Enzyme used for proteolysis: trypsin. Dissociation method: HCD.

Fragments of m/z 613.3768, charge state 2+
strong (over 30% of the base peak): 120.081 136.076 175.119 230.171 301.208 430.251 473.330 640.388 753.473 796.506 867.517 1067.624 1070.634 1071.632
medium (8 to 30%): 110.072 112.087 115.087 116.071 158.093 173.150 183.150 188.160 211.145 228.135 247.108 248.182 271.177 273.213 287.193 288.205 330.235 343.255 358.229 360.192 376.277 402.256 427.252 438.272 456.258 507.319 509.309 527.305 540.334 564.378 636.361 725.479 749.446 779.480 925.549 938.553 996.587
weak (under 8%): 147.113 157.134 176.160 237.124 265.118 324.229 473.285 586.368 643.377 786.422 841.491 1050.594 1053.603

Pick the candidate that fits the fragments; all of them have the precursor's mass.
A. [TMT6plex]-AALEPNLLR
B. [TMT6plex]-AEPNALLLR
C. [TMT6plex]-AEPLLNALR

Answer: C
The b and y ions that match come to 5 for A, 8 for B and 13 for C.

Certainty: confident, 99%
Labelled peaks:
y1	175.12
y2	288.21
y4	473.29
y5	586.37
y7	796.51
y8	925.55
b1	301.21
b2	430.25
b3	527.31
b4	640.39
b5	753.47
b6	867.52
b7	938.55
y1-NH3	158.09
y2-NH3	271.18
y4-NH3	456.26
y7-NH3	779.48
a1	273.21
a2	402.26
a5	725.48
int(PL-CO)	183.15
int(PL)	211.15
int(LN)	228.14
int(PLL)	324.23
int(PLLN)	438.27
int(PLLNA)	509.31
Imm-R-NH3	112.09
whole tag	230.17